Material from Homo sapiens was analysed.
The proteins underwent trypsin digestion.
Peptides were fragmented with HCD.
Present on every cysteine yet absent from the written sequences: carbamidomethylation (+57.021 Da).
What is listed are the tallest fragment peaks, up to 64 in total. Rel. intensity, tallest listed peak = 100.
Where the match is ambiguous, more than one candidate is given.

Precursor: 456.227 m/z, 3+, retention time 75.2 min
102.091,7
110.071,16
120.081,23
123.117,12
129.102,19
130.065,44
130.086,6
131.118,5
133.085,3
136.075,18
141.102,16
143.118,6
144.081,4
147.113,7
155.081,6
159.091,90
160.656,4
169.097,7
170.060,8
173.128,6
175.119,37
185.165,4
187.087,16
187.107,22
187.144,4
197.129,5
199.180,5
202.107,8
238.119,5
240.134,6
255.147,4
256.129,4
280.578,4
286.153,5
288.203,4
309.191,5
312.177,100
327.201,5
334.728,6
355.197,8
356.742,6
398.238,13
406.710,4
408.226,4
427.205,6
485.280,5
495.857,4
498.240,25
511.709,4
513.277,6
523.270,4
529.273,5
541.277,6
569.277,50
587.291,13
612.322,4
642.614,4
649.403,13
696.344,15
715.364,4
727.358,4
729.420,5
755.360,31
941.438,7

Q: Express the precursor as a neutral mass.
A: By the relation M = (m/z − 1.00728) × 3, M is 1365.659 Da.

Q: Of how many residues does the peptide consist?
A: It contains 12 residues.

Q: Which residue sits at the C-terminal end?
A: Arginine (R).

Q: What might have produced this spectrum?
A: APGTVWWAADHR
Probability: 0.99

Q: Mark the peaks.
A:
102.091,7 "?"
110.071,16 "immonium H"
120.081,23 "?"
123.117,12 "?"
129.102,19 "?"
130.065,44 "?"
130.086,6 "?"
131.118,5 "?"
133.085,3 "?"
136.075,18 "?"
141.102,16 "a2"
143.118,6 "?"
144.081,4 "?"
147.113,7 "?"
155.081,6 "internal PG"
159.091,90 "immonium W"
160.656,4 "?"
169.097,7 "b2"
170.060,8 "?"
173.128,6 "?"
175.119,37 "y1"
185.165,4 "?"
187.087,16 "?"
187.107,22 "?"
187.144,4 "?"
197.129,5 "?"
199.180,5 "?"
202.107,8 "?"
238.119,5 "internal PGT-H2O"
240.134,6 "?"
255.147,4 "?"
256.129,4 "internal PGT"
280.578,4 "?"
286.153,5 "internal VW"
288.203,4 "?"
309.191,5 "?"
312.177,100 "y2"
327.201,5 "?"
334.728,6 "?"
355.197,8 "internal PGTV"
356.742,6 "?"
398.238,13 "?"
406.710,4 "?"
408.226,4 "b5-H2O"
427.205,6 "y3"
485.280,5 "?"
495.857,4 "?"
498.240,25 "y4"
511.709,4 "?"
513.277,6 "?"
523.270,4 "?"
529.273,5 "?"
541.277,6 "internal PGTVW"
569.277,50 "y5"
587.291,13 "?"
612.322,4 "?"
642.614,4 "?"
649.403,13 "?"
696.344,15 "?"
715.364,4 "?"
727.358,4 "internal PGTVWW"
729.420,5 "?"
755.360,31 "y6"
941.438,7 "y7"